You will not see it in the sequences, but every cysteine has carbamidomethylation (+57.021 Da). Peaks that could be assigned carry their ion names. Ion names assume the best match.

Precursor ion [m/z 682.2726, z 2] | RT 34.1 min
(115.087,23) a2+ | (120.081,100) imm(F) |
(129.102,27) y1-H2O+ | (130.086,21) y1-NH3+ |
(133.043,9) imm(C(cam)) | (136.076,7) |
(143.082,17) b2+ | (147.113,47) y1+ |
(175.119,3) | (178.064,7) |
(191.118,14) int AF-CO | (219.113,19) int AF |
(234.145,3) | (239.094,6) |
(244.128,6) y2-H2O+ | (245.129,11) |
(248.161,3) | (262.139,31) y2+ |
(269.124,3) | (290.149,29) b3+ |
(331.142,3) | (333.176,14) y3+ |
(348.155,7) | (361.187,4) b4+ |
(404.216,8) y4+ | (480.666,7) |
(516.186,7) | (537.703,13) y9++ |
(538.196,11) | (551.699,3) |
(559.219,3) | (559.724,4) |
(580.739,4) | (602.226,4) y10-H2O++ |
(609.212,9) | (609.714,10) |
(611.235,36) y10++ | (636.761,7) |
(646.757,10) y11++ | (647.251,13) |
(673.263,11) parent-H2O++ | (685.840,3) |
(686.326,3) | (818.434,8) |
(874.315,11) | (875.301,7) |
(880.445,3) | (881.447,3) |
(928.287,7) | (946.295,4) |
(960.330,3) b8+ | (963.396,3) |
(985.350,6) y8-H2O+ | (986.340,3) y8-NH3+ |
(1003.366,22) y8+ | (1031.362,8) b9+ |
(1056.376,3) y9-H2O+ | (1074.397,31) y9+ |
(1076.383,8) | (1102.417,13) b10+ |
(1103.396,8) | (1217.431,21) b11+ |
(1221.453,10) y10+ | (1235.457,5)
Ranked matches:
- AAFAECCQAADK + a sodium ion in place of a proton (+21.982 Da) (site open) (prob. 90%)
Neutral mass: 1362.531 Da

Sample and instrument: Organism of origin: Macaca mulatta. The sample: material: cerebrospinal fluid. Protease: trypsin. Spectra were recorded on Q Exactive using HCD fragmentation.